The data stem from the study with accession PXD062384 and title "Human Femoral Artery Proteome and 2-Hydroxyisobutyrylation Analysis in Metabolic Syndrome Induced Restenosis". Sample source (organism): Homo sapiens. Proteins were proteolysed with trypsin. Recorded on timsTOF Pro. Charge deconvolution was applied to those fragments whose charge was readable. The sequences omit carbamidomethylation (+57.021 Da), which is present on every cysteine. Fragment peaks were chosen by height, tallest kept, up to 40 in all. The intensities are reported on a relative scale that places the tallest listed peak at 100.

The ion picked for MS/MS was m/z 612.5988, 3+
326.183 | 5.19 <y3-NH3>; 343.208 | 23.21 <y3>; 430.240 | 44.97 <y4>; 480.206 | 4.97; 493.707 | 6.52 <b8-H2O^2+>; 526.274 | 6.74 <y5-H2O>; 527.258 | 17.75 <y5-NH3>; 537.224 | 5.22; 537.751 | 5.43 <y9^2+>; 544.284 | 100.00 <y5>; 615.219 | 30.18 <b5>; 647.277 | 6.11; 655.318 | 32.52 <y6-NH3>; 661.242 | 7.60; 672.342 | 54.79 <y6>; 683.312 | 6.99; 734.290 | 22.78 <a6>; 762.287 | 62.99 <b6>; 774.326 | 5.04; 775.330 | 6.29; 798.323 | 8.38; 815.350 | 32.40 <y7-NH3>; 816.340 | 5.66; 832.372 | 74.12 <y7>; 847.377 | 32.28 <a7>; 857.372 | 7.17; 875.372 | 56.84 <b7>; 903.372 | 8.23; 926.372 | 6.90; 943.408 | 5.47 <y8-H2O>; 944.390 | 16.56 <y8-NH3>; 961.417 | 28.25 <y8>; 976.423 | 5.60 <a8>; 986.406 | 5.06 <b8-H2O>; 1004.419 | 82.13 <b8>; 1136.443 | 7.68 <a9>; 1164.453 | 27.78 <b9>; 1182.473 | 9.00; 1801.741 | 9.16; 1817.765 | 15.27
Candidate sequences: {"TTCHDFLECQNSPAR": "99%"}
Formula: C74H114N24O27S2
Calculated mass: 1834.7727 Da
Explained intensity: 88%
Backbone bonds with an ion: 8 of 14
Species: Homo sapiens
Precursor neutral mass: 1834.775 Da